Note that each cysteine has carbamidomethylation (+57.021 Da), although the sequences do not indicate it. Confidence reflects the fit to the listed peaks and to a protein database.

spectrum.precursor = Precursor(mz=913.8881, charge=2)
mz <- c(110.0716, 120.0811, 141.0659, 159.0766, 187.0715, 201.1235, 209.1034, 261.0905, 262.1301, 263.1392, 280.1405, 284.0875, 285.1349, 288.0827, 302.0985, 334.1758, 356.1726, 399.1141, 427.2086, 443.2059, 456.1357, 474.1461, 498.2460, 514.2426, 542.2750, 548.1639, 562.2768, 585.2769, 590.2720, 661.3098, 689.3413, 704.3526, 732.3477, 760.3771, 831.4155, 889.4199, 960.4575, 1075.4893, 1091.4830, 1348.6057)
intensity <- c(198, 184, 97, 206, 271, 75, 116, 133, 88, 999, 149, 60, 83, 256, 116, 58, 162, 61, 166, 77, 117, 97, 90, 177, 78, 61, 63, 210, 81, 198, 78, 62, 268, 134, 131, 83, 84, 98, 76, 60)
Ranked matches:
1. GEDGDMEVFSAFHAAPF	99%
Mods: none | Molecular formula: C82H111N19O27S | Theoretical neutral mass: 1825.7618 Da | Precursor mass error: -0.1 ppm | Intensity explained: 64% | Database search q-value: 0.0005 | Residues the ladder does not order: G1-E2, G4-D5, M6-S10, H13-A14, P16-F17
Fragment assignments:
263.1392 → y2
187.0715 → b2
288.0827 → internal DGD
159.0766 → a2
110.0716 → Imm-H
120.0811 → Imm-F
427.2086 → internal AFHA
356.1726 → internal AFH
280.1405 → internal HAA
760.3771 → y7
261.0905 → internal ME
456.1357 → b5-H2O
209.1034 → internal HA
302.0985 → b3
474.1461 → b5
285.1349 → internal FH
542.2750 → y5
689.3413 → y6
443.2059 → internal SAFH
284.0875 → b3-H2O
334.1758 → y3

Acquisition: Species in the dataset: Spodoptera frugiperda and Trichoplusia ni. Recorded for this sample: strain: Sf21; material: cells; extract: tryptic peptides, high pH reversed-phase prefractionated; method: MaxQuant Andromeda peak list, HCD FTMS. Digested with trypsin. Processing: isotope clusters collapsed and converted to charge 1; other peaks left as measured.